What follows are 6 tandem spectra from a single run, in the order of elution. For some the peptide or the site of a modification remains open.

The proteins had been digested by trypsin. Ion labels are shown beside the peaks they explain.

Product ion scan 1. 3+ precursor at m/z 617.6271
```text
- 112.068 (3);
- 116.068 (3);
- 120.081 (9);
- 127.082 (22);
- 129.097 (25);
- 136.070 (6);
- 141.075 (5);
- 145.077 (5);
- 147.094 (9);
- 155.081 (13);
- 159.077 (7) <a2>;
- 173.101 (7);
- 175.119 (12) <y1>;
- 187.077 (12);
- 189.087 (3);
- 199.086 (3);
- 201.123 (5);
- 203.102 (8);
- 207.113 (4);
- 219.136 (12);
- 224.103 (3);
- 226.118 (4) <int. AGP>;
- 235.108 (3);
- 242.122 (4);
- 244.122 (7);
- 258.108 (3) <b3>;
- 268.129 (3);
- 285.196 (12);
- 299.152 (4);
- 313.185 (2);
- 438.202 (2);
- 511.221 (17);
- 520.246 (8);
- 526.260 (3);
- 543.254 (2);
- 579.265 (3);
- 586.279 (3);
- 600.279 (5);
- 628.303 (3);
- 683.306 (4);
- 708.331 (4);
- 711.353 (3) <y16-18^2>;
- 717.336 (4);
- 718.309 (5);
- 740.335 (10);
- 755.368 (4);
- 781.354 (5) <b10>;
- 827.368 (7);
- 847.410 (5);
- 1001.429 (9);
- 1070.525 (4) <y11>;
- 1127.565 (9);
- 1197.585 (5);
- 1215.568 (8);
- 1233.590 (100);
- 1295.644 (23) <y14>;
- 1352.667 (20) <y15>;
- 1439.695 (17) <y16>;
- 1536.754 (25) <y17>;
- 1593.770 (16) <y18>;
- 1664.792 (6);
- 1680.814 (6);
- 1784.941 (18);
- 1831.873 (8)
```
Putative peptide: GEAGPSGPAGPTGARGAP[+15.9949]GDR [0.25] or GEAGPSGPAGP[+15.9949]TGARGAPGDR [0.10] or anything else [0.65]
Neutral mass: 1849.859 Da

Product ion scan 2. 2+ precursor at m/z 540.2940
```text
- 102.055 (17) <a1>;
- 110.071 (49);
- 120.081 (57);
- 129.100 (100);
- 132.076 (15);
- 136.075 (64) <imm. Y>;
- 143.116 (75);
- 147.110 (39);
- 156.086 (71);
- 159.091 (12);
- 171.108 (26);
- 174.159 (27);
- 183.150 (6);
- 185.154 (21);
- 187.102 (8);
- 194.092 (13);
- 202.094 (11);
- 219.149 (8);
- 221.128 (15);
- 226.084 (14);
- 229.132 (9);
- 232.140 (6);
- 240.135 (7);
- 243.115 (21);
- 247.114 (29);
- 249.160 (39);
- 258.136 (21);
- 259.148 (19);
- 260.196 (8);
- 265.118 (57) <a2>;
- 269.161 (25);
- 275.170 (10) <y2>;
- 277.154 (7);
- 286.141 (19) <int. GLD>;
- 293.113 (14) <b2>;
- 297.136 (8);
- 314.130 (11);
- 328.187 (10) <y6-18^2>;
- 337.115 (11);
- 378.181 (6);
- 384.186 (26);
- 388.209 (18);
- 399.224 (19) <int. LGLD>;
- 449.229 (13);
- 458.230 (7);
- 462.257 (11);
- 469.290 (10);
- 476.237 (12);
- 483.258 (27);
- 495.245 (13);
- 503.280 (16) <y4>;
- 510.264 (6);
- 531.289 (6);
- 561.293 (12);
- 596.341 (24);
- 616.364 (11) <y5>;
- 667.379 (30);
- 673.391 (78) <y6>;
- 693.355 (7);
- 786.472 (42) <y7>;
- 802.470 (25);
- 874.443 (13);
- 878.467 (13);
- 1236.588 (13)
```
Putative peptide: EYLGLDLQK picked at isotope +1 [0.99]
Formula: C49H79N11O16; Backbone bonds with an ion: 5 of 8; Neutral mass: 1078.573 Da (M+1 peak); Residues the ladder does not order: E1-Y2, D6-L7, Q8-K9

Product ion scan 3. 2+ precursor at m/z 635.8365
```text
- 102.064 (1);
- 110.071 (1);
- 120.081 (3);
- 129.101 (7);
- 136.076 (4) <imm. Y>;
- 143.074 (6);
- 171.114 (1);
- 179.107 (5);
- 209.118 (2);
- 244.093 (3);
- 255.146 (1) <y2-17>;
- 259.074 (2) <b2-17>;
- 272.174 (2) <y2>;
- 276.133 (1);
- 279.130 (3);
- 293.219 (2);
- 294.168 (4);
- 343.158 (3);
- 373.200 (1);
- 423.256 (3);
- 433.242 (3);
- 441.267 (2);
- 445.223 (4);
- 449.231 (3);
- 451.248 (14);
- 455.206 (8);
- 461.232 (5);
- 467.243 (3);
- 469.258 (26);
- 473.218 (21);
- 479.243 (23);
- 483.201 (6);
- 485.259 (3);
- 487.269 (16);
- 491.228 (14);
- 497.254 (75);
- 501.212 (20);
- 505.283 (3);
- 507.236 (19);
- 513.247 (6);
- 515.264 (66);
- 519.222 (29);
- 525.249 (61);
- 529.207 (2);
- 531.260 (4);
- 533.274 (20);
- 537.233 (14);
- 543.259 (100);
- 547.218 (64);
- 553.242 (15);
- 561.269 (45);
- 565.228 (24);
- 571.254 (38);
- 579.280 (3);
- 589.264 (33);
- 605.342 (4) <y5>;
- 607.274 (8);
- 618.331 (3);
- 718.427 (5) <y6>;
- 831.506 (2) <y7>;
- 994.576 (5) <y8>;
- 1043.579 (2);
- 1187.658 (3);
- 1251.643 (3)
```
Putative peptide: QM[+15.9949]YLLGYLPR picked at isotope +1 [0.50] or anything else [0.50]
Neutral mass: 1269.658 Da (M+1 peak)

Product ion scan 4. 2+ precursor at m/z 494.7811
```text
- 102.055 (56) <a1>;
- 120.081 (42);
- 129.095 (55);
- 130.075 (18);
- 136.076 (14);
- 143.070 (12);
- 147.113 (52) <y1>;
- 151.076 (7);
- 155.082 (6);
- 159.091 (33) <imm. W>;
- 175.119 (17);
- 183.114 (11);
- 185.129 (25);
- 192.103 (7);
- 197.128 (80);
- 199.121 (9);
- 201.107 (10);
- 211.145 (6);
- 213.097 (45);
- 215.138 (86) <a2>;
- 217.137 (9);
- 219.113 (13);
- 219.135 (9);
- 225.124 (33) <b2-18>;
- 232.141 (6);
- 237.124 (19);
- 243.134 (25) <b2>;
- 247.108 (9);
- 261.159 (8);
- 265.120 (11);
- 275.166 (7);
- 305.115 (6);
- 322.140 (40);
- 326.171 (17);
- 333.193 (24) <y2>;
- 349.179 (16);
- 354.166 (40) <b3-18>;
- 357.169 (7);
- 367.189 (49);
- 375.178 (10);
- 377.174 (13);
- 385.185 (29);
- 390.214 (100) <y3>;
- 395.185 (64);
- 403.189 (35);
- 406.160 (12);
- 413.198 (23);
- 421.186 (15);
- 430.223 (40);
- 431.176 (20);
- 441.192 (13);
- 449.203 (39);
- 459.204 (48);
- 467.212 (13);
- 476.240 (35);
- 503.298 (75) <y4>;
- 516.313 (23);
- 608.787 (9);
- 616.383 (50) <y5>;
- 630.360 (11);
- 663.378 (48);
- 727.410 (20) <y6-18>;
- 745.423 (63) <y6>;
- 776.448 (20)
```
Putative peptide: ELELLGWK picked at isotope +1 [0.99]
Formula: C47H74N10O13; Backbone bonds with an ion: 6 of 7; Neutral mass: 987.548 Da (M+1 peak); Residues the ladder does not order: E1-L2

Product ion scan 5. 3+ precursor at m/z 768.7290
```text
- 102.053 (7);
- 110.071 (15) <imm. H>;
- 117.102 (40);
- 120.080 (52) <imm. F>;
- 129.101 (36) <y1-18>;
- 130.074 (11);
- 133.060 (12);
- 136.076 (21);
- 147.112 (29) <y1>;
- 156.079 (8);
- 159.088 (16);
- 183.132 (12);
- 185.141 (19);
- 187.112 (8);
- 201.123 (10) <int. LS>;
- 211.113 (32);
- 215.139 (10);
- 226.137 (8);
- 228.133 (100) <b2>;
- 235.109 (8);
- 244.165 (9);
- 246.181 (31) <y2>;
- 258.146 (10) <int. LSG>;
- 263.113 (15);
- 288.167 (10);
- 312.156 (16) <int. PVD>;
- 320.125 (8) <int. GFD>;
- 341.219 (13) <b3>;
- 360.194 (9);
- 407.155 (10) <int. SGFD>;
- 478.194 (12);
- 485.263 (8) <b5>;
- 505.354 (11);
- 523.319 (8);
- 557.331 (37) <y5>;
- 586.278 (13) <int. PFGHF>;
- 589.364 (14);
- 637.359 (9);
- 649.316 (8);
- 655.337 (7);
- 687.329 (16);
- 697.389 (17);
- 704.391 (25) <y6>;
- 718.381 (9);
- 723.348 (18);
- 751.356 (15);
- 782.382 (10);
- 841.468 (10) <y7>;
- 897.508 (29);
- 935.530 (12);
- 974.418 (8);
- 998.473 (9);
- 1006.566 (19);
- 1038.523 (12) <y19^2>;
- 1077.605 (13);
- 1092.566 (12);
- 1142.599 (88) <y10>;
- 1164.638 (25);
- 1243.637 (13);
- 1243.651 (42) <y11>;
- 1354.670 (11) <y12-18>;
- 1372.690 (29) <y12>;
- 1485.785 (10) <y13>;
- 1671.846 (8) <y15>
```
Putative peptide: VQLSGFDALETPFGHFPVDVK picked at isotope +1 [0.99]
Formula: C108H159N25O31; Backbone bonds with an ion: 13 of 20; Neutral mass: 2303.165 Da (M+1 peak); Residues the ladder does not order: V1-Q2, S4-G5, D7-A8, P12-G14, P17-D19

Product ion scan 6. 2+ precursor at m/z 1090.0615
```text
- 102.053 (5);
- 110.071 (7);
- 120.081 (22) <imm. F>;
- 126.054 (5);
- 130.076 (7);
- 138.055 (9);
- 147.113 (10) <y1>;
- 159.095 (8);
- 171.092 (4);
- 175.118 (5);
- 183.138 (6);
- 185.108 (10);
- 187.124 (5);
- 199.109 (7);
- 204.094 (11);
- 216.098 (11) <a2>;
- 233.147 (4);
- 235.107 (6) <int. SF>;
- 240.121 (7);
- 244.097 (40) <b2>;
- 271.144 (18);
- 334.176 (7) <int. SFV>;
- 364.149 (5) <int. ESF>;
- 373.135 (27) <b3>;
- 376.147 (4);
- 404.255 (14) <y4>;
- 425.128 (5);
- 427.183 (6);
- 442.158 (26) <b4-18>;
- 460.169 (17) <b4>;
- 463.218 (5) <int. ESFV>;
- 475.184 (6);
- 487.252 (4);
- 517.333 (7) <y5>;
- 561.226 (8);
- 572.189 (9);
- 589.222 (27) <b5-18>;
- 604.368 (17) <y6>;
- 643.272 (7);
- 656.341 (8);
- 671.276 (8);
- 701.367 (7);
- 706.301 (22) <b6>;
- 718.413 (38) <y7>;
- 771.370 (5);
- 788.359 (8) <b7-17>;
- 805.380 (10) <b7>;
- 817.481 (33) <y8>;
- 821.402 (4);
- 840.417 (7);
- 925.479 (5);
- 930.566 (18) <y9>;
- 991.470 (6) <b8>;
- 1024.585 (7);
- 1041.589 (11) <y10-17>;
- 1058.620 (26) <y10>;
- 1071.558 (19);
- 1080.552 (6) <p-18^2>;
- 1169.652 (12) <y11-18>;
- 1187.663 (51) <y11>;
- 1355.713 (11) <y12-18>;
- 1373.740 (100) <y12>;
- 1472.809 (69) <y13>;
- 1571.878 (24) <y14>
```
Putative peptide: NEESFVVWEQIVNSLGSLK picked at isotope +1 [0.99]
Formula: C98H152N24O32; Backbone bonds with an ion: 15 of 18; Neutral mass: 2178.108 Da (M+1 peak); Residues the ladder does not order: N1-E2, G16-L18